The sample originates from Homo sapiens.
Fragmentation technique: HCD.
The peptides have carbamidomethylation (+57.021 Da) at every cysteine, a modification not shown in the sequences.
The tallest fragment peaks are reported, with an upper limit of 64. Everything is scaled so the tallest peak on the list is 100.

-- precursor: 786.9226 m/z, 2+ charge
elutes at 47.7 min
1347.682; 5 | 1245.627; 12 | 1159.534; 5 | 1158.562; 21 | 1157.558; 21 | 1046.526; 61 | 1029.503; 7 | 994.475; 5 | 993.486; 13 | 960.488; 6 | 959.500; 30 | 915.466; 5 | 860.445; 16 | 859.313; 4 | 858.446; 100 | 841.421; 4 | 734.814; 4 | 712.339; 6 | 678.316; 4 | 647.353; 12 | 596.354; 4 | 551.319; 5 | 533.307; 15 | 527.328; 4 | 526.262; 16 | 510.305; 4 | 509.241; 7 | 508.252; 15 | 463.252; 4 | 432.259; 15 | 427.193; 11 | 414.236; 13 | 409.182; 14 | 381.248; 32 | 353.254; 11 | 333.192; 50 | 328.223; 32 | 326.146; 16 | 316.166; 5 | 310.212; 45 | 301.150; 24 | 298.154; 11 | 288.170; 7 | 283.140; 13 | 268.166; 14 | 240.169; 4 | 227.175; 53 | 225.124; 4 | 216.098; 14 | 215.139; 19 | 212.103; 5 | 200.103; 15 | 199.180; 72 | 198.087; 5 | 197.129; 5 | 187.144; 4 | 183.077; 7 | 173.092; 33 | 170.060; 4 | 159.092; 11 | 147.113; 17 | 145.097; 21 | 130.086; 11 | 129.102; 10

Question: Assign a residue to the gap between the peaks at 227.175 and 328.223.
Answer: The residue matching the gap of 101.048 is threonine (T), residue mass 101.048.

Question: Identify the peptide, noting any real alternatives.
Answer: LLTAQSTPNNTVWK (99%)

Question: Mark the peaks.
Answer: y_1-18 at 129.102, y_1-17 at 130.086, int TA-28 at 145.097, y_1 at 147.113, immonium W at 159.092, int TA at 173.092, int LT-28 at 187.144, int LT-18 at 197.129, int QS-18 at 198.087, a_2 at 199.180, int AQ at 200.103, int PN at 212.103, int LT at 215.139, int QS at 216.098, b_2 at 227.175, int TAQ-18 at 283.140, int TAQ at 301.150, b_3-18 at 310.212, y_2-17 at 316.166, int PNN at 326.146, b_3 at 328.223, y_2 at 333.192, b_4-18 at 381.248, int LTAQ at 414.236, int TPNN at 427.193, y_3 at 432.259, int PNNTV at 526.262, y_4 at 533.307, y_5 at 647.353, int PNNTVW at 712.339, y_7-17 at 841.421, y_7 at 858.446, y_8 at 959.500, y_9-17 at 1029.503, y_9 at 1046.526, y_10-17 at 1157.558, y_10-17 iso1 at 1158.562, y_11 at 1245.627